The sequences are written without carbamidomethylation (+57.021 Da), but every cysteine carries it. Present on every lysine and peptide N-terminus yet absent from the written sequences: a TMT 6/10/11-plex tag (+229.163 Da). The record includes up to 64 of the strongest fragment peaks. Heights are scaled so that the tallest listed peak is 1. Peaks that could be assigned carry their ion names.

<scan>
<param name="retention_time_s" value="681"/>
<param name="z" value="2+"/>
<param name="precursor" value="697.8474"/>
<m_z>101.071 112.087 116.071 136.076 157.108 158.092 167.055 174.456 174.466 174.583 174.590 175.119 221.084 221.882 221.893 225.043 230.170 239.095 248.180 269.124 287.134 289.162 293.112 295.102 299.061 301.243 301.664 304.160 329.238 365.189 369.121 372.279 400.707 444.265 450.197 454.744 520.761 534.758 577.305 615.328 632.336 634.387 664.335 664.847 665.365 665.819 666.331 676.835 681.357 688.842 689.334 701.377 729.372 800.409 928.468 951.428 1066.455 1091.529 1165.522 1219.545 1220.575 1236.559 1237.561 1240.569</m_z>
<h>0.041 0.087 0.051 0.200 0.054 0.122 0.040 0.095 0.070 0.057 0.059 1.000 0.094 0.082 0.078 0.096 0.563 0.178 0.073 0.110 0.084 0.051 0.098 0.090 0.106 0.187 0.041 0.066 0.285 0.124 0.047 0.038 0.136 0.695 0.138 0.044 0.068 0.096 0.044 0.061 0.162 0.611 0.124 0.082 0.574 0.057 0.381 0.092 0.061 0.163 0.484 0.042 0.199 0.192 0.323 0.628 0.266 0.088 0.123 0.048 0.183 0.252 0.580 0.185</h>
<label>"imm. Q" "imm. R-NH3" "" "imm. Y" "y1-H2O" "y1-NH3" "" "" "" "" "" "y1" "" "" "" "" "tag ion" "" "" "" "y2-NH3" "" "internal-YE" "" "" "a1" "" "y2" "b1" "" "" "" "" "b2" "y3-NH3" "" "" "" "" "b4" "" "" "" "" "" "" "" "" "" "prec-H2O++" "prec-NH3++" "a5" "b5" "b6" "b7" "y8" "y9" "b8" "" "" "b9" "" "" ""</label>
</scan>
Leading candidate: VDGNNAQYER, very strong, 99%
Chemical formula: C55[13C]4H92N17[15N]O21 | Calculated monoisotopic mass: 1393.6789 Da | Explained intensity: 54% | Neutral mass: 1393.680 Da

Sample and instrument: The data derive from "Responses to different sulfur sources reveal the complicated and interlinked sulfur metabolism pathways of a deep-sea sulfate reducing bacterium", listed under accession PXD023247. The sample originates from Oceanidesulfovibrio marinus. Experimental condition: run type: fraction series; strain: CS1; material: cells. enzyme=trypsin. The peptide ions were fragmented by HCD; the mass spectrometer was Q Exactive Plus.